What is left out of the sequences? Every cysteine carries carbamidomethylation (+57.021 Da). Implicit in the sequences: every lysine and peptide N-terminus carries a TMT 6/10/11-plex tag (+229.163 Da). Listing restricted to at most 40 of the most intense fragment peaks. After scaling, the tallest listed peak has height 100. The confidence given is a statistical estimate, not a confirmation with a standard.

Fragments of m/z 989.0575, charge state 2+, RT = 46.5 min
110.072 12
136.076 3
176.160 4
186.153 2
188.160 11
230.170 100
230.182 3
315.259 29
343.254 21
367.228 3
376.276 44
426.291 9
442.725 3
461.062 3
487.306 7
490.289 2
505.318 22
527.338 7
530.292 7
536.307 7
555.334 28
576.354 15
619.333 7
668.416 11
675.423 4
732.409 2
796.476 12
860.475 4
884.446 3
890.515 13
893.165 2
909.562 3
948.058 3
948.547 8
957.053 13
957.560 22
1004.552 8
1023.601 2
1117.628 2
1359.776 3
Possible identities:
  IM[+15.9949]EIQLNGGTVAEK (99%)
Modifications: oxidation on M2
Calculated mass: 1976.1018 Da
Error: -0.7 ppm
Explained intensity: 81%
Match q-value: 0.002
Protein match: Large ribosomal subunit protein uL3-like (Rpl3l, E9PWZ3)
Residues: 180-193
Taxon: Mus musculus
Cleavage: one end was not made by the enzyme
Peak assignments: 230.170 (cleaved tag); 315.259 (a1); 343.254 (b1); 376.276 (y1); 426.291 (b2-CH4SO); 487.306 (y2-H2O); 490.289 (b2); 505.318 (y2); 555.334 (b3-CH4SO); 576.354 (y3); 619.333 (b3); 668.416 (b4-CH4SO); 675.423 (y4); 732.409 (b4); 796.476 (b5-CH4SO); 860.475 (b5); 890.515 (y7); 909.562 (b6-CH4SO); 957.053 (parent-CH4SO++); 957.560 (parent-CH4SO++ iso1); 1004.552 (y8); 1023.601 (b7-CH4SO)

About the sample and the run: Sample source (organism): Mus musculus. Muscle cryosections lysed in SDS, filter-aided digestion with trypsin, TMT10plex labelling, IPG-IEF pH 3.7-4.9 peptide fractionation; nanoLC C18 with DMSO/formic acid gradient, Q Exactive data-dependent top-5 HCD. Sample conditions: strain: C57BL/6 background; material: tibialis anterior muscle; health: mixed: healthy and Duchenne muscular dystrophy models; multiplexed genotypes: wild type, mdx, mdx52 (3 mice each); fraction: IEF fraction 53. The digestion used trypsin. Run on Q Exactive, fragmented with HCD.